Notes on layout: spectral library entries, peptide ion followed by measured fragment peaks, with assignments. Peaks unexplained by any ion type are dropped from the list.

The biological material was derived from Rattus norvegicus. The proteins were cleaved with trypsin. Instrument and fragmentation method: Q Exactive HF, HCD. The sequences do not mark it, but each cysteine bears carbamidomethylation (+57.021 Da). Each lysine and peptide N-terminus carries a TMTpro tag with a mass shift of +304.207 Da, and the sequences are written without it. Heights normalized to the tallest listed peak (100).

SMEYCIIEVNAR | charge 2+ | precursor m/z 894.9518
136.076   26 imm. Y
158.093   25 y1-NH3
175.119   94 y1
246.156   20 y2
305.214   100 tag ion
343.172   21 y3-NH3
392.246   39 b1
459.267   63 y4
523.289   13 b2
588.309   11 y5
652.332   37 b3
701.393   13 y6
815.392   26 b4
975.422   22 b5
976.424   22 b5 iso1
1088.504   15 b6
Estimated confidence: 0.99

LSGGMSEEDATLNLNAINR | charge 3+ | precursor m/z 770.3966
158.092   9 y1-NH3
175.119   32 y1
186.087   10 internal-NA
189.087   13 internal-SE-CO
199.071   19 internal-SE-H2O
200.139   7 internal-LN-CO
217.082   30 internal-SE
227.066   8 internal-ED-H2O
228.134   24 internal-LN
241.082   14 internal-EE-H2O
245.077   7 internal-ED
259.092   6 internal-EE
272.135   22 y2-NH3
289.162   20 y2
299.171   12 internal-LNA
305.214   17 tag ion
342.177   6 internal-NLN
346.124   6 internal-SEE
390.303   14 a1
402.246   12 y3
413.214   11 internal-NLNA
418.298   42 b1
461.151   7 internal-SEED
473.283   17 y4
505.330   20 b2
562.352   20 b3
570.300   9 y5-NH3
587.326   32 y5
591.379   7 a4
619.373   100 b4
700.410   25 y6
722.419   25 a5
750.414   63 b5
797.426   12 y7-NH3
814.453   51 y7
819.435   22 b6-H2O
837.446   24 b6
927.537   26 y8
966.489   17 b7
1028.585   20 y9
1099.622   9 y10
1210.558   8 b9
1214.648   6 y11
Estimated confidence: 0.99

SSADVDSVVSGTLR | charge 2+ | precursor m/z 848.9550
157.108   8 y1-H2O
158.092   17 y1-NH3
175.119   77 y1
271.176   10 y2-NH3
274.103   7 internal-SAD
288.203   8 y2
305.214   53 tag ion
392.246   19 b1
446.272   11 y4
479.278   11 b2
533.304   6 y5
665.342   36 b4
800.463   8 y8-H2O
818.472   100 y8
879.438   16 b6
933.499   9 y9
948.461   11 b7-H2O
966.468   14 b7
1032.568   52 y10
1047.528   7 b8-H2O
1305.661   8 y13
Estimated confidence: 0.99